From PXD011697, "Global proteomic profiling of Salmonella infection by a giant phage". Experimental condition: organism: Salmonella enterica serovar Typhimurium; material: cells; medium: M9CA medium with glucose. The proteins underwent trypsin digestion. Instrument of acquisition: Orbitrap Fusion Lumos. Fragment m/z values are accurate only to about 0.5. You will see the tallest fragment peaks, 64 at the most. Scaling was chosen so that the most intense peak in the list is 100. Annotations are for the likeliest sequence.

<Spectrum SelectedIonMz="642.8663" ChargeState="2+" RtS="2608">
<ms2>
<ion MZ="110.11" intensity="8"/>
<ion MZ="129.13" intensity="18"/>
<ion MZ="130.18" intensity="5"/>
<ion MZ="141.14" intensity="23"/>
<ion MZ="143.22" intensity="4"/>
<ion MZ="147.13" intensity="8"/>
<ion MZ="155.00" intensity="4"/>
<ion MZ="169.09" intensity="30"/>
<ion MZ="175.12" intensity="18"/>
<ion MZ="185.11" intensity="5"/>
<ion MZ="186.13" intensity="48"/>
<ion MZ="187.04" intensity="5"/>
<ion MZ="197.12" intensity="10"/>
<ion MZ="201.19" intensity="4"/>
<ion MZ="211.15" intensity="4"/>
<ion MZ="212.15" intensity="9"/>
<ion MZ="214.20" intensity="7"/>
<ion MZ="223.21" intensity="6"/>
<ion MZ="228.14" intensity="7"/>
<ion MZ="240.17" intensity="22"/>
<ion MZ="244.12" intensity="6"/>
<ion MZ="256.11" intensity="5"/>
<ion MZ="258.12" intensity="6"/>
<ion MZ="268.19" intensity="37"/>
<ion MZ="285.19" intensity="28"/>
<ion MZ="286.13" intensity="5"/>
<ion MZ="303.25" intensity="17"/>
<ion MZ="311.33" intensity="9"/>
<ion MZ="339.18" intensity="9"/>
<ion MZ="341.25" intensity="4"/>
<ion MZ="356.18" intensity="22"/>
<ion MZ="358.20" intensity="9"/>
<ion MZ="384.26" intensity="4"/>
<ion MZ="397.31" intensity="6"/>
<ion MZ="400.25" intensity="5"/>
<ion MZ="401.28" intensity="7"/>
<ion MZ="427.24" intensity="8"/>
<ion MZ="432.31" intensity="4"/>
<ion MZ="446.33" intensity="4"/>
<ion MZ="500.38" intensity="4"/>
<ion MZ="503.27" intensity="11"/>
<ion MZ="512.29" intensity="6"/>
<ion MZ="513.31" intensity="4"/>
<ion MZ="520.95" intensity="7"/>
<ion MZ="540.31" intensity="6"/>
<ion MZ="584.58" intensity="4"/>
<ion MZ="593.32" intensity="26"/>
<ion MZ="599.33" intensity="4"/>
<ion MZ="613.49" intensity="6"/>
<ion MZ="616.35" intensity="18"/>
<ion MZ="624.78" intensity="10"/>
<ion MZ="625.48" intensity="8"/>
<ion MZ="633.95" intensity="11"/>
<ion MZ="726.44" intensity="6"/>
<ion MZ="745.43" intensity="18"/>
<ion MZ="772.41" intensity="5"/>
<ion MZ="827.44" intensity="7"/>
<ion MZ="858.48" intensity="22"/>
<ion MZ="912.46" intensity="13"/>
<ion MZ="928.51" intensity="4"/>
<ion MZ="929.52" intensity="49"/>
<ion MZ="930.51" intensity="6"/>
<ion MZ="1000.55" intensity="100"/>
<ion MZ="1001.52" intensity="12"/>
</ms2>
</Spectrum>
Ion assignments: y1 +R 175.12, y2 +Q 303.25, y3 +E 432.31, y4 +A 503.27, y5 +L 616.35, y6 +E 745.43, y7 +L 858.48, y8 +A 929.52, y9 +A 1000.55, y10(2+) +K[Carbamidomethyl] 593.32, b2 +VK[Carbamidomethyl] 285.19, b3 +A 356.18, b4 +A 427.24, b5 +L 540.31, y5-17 599.33, y8-17 912.46, b2-17 268.19, b3-17 339.18, precursor-18(2+) 633.95, y8 M+1 930.51, y9 M+1 1001.52
Putative peptide: VK[Carbamidomethyl]AALELAEQR (90%)
PTMs: carbamidomethylation on K2
Elemental formula: C55H97N17O18
Calculated mass: 1283.7197 Da
Mass error: -1.3 ppm
Share of listed intensity explained: 54%
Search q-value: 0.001
Measured neutral mass: 1283.718 Da
Order taken from the database: none